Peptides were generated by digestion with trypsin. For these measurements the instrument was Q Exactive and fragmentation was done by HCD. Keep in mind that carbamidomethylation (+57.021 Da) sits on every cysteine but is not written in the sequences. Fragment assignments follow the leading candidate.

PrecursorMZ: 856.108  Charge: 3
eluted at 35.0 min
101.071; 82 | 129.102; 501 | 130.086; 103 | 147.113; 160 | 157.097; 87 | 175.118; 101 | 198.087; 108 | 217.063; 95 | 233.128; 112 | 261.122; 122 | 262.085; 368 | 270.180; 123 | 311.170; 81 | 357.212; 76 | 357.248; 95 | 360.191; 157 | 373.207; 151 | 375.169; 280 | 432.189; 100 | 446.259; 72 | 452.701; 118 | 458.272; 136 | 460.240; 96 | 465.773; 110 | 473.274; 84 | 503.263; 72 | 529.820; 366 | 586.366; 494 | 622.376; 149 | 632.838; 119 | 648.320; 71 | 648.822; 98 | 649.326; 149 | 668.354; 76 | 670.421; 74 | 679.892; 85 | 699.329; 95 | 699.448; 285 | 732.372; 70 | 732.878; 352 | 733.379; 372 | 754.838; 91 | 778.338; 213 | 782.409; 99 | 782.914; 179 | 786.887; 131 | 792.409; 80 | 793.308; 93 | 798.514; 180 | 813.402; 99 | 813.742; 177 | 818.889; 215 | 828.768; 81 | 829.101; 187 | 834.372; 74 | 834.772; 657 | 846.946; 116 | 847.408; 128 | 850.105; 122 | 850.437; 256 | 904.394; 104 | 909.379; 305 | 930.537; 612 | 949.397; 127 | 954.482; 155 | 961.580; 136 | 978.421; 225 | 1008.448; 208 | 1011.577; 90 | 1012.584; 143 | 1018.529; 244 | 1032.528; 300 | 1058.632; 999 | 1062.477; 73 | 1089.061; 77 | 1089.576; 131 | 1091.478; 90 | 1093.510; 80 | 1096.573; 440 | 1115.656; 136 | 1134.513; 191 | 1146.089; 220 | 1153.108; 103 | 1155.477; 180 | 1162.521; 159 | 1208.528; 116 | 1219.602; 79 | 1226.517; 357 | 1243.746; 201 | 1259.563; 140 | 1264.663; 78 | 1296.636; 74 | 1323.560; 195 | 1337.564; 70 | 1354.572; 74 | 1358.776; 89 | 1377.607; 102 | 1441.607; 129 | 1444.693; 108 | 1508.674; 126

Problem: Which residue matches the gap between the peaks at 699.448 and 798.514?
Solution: The gap equals 99.066 and corresponds to valine (V), which has a residue mass of 99.068.

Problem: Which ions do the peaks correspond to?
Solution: y(1)+ +K = 147.113, y(5)+ = 586.366, y(6)+ +L = 699.448, y(7)+ +V = 798.514, y(8)+ +Y = 961.580, y(9)+ +P = 1058.632, y(9)++ = 529.820, y(11)+ +GK = 1243.746, y(11)++ = 622.376, y(12)+ +N[Deamidated] = 1358.776, y(12)++ = 679.892, y(18)++ = 1018.529, y(20)++ +GV = 1096.573, y(21)++ +L = 1153.108, b(2)+ +M[Oxidation]N = 262.085, b(3)+ +L = 375.169, b(4)+ +G = 432.189, b(10)+ = 1093.510, b(11)+ +D = 1208.528, b(12)+ +N[Deamidated] = 1323.560, b(14)+ +GK = 1508.674, b(14)++ = 754.838, y(1)-H2O+ = 129.102, y(1)-NH3+ = 130.086, b(2)-CH4SO+ = 198.087, b(3)-CH4SO+ = 311.170, b(12)-CH4SO+ = 1259.563, p-CH4SO+++ = 834.772, p-H2O+++ = 850.105, p-NH3+++ = 850.437, internal LGV = 270.180, internal PYV = 360.191, internal PYVL = 473.274

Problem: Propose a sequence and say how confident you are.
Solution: M[Oxidation]NLGVGAYRDDN[Deamidated]GKPYVLPSVRK [near certain, 98%]

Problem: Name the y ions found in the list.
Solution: y1, y5, y6, y7, y8, y9, y11, y12, y18, y20 and y21.

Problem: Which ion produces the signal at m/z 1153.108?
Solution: The ion y(21)++ accounts for m/z 1153.108: the last 21 residues (LGVGAYRDDNGKPYVLPSVRK), charge 2+.